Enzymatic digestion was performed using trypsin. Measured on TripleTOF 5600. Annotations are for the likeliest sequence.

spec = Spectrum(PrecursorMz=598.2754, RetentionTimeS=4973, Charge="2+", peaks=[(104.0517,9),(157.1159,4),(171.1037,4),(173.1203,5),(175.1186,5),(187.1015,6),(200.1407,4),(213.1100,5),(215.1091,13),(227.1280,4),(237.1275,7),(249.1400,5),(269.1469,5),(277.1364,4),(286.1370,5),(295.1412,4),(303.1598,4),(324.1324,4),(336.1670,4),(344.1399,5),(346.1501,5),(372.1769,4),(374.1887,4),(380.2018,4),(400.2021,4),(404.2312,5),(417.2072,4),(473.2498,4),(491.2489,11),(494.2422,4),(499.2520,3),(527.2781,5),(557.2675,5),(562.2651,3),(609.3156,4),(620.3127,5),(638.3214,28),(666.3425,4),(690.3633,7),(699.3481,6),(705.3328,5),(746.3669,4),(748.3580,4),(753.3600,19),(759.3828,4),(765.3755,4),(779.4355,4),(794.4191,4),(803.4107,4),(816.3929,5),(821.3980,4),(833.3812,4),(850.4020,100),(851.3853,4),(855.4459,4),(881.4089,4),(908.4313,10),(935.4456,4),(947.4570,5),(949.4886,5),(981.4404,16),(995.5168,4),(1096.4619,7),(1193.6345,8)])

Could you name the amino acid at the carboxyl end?
R = arginine.

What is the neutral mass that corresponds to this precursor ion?
The value is 1194.536 Da, the product of (m/z − 1.00728) and 2.

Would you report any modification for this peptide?
None to report.

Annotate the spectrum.
- immonium M, 104.05
- y1, 175.12
- y3, 404.23
- y4-H2O, 473.25
- y4, 491.25
- y5-H2O, 620.31
- y5, 638.32
- y6, 753.36
- y7-NH3, 833.38
- y7, 850.40
- y8, 981.44
- y9, 1096.46

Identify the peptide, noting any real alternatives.
VDMPDFSTQR
Est. probability: 99%

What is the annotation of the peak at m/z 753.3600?
m/z 753.3600 = y6; the last 6 residues (DFSTQR), charge 1+.

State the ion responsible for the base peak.
At m/z 850.4020 the ion is y7, which denotes the last 7 residues (PDFSTQR), charge 1+.